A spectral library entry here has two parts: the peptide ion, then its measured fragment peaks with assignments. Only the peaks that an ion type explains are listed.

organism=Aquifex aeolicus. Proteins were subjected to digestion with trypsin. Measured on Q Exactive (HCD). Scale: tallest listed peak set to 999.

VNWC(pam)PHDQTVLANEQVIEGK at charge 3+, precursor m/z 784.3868
159.092 793 imm(W)
186.124 277 a2+
197.092 342 b2-NH3+
204.134 500 y2+
214.118 745 b2+
244.092 360 int. DQ
315.168 297 y3-H2O+
333.174 437 y3+
357.176 306 int. EQV
372.152 158 int. NEQ
400.198 229 b3+
446.261 491 y4+
471.220 121 int. NEQV
545.326 283 y5+
567.743 289 b9-H2O++
576.750 179 b9++
617.280 115 b10-H2O++
617.770 119 b10-NH3++
656.355 137 y6-NH3+
673.392 298 y6+
678.322 121 int. PHDQTV
802.432 251 y7+
840.932 143 y15++
841.431 236 y15++ iso1
880.945 135 y16-NH3++
889.455 555 y16++
916.473 674 y8+
970.482 152 y9-NH3+
976.481 235 y17++
987.508 999 y9+
1061.018 182 y18-NH3++
1069.524 186 y18++
1100.598 943 y10+
1134.487 147 b9-H2O+
1135.475 175 b9-NH3+
1152.498 196 b9+
1199.659 140 y11+
1233.555 164 b10-H2O+
1234.534 147 b10-NH3+
1251.553 259 b10+
ID confidence: high, 90%